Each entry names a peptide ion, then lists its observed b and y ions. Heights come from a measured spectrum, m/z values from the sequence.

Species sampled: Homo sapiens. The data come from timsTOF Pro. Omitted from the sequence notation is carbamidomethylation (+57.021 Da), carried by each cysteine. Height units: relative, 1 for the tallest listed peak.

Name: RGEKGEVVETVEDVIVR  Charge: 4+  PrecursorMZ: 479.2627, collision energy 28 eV
274.187	0.22 y2+
301.187	0.17 y5++
329.169	0.21 b6++
343.172	0.30 b3+
365.708	0.33 y6++
378.704	0.20 b7++
387.271	0.69 y3+
415.243	0.31 y7++
428.238	0.26 b8++
471.267	0.37 b4+
486.340	0.63 y4+
492.759	0.04 b9++
528.289	0.16 b5+
543.283	0.31 b10++
592.817	0.15 b11++
601.367	1.00 y5+
629.356	0.10 y11++
657.331	0.17 b6+
657.338	0.12 b12++
714.852	0.18 b13++
730.409	0.38 y6+
756.400	0.26 b7+
829.478	0.21 y7+
855.468	0.18 b8+
930.525	0.09 y8+
984.511	0.07 b9+
1059.568	0.10 y9+
1085.559	0.13 b10+

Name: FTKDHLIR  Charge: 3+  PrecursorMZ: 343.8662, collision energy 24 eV
269.677	0.59 y4++
288.203	0.67 y2+
391.238	0.63 y6++
401.287	0.52 y3+
428.240	0.48 b7++
441.761	0.75 y7++
492.245	0.26 b4+
538.346	1.00 y4+
653.373	0.83 y5+
781.468	0.17 y6+

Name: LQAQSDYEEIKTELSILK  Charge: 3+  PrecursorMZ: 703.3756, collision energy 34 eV
242.150	0.08 b2+
260.197	0.13 y2+
313.187	0.32 b3+
373.281	0.10 y3+
441.246	0.28 b4+
460.313	0.11 y4+
522.837	0.23 y9++
573.397	0.11 y5+
587.358	0.16 y10++
651.879	0.24 y11++
702.440	0.14 y6+
703.844	0.17 b12++
733.411	0.19 y12++
790.924	0.18 y13++
803.487	0.17 y7+
806.368	0.09 b7+
834.441	0.26 y14++
898.470	0.21 y15++
924.965	0.22 b16++
931.582	0.05 y8+
933.988	1.00 y16++
981.507	0.12 b17++
998.018	0.14 y17++
1044.666	0.16 y9+
1173.709	0.06 y10+
1177.537	0.11 b10+
1302.751	0.14 y11+

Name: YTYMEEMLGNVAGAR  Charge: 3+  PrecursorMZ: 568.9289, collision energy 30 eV
246.156	0.37 y2+
303.178	0.74 y3+
374.215	1.00 y4+
473.283	0.74 y5+
509.261	0.20 y10++
587.326	0.29 y6+
644.347	0.64 y7+
688.265	0.41 b5+
757.432	0.47 y8+
771.358	0.27 y14++
817.307	0.12 b6+
948.348	0.52 b7+
1017.515	0.32 y10+

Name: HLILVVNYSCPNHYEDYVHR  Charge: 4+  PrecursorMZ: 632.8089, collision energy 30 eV
251.150	0.30 b2+
364.234	0.23 b3+
411.246	0.27 y3+
477.318	1.00 b4+
559.754	0.09 y8++
574.310	0.31 y4+
576.387	0.90 b5+
616.776	0.25 y9++
665.302	0.34 y10++
675.455	0.85 b6+
689.337	0.22 y5+
745.318	0.51 y11++
788.833	0.22 y12++
789.498	0.11 b7+
818.379	0.13 y6+
870.365	0.19 y13++
927.387	0.25 y14++
976.921	0.25 y15++
981.442	0.21 y7+
1118.501	0.16 y8+
1329.597	0.15 y10+

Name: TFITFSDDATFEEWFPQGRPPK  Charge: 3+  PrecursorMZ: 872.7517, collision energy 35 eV
249.123	0.66 b2+
341.218	0.22 y3+
362.207	1.00 b3+
463.255	0.64 b4+
554.341	0.25 y5+
610.324	0.75 b5+
682.399	0.34 y6+
759.380	0.32 y12++
779.452	0.51 y7+
902.936	0.41 y15++
926.521	0.23 y8+
960.450	0.90 y16++
1003.966	0.30 y17++
1077.500	0.49 y18++
1112.600	0.32 y9+
1128.024	0.82 y19++
1184.566	0.38 y20++